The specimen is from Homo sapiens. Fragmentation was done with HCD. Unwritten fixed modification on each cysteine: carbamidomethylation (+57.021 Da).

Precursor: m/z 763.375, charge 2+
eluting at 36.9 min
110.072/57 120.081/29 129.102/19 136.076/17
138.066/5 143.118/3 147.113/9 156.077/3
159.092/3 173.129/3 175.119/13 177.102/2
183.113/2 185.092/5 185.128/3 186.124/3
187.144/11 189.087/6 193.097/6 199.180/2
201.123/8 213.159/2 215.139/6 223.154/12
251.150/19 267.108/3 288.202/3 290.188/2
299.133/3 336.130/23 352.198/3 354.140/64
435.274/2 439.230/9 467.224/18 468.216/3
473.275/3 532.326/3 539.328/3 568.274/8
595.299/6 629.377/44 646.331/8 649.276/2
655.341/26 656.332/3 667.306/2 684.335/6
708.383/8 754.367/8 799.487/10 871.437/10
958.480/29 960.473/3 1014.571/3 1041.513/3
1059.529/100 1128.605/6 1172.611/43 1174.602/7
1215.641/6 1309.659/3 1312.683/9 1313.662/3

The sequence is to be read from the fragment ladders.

At charge 2+, a precursor m/z of 763.375 gives a neutral mass of 1524.735 Da.

The y ladder begins at 19.018 (water plus a proton) and is read from the C-terminus:
y1 175.119: +156.101 = R
y2 288.202: +113.083 = L/I
y3 435.274: +147.072 = F
y4 595.299: +160.025 = C(+57.02)
y5 708.383: +113.084 = L/I
y7 958.480: +250.097 = a gap consistent with S + Y
y8 1059.529: +101.049 = T
y9 1172.611: +113.082 = L/I
y10 1309.659: +137.048 = H
The last y ion falls 216.08 short of MH+, which corresponds to a gap consistent with D + T, or E + S

Here is the b series, read from the N-terminus and starting from a proton (1.007):
b? 354.140: +353.133 = an unassigned stretch
b? 467.224: +113.084 = L/I
b? 568.274: +101.050 = T

Together the steps give [gap 216.08]HLT[gap 250.097]LCFLR, with each open stretch written as its mass. Leu and Ile weigh the same, so both are written L.

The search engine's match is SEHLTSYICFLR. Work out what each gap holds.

- SE: calculated 216.075, observed 216.08
- SY: calculated 250.095, observed 250.097
The peptide's calculated mass is 1524.739 Da.

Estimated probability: 0.99
Fragment ions: imm. H = 110.072, imm. F = 120.081, imm. Y = 136.076, y1+ = 175.119, internal LT-CO = 187.144, a2+ = 189.087, internal LT = 215.139, internal HL-CO = 223.154, internal HL = 251.150, internal EH = 267.108, y2+ = 288.202, b3-H2O+ = 336.130, internal HLT = 352.198, b3+ = 354.140, y3+ = 435.274, a4+ = 439.230, b4+ = 467.224, b5+ = 568.274, y4+ = 595.299, y10-H2O++ = 646.331, y10++ = 655.341, y5+ = 708.383, prec-H2O++ = 754.367, y7+ = 958.480, y8-H2O+ = 1041.513, y8+ = 1059.529, y9+ = 1172.611, y10+ = 1309.659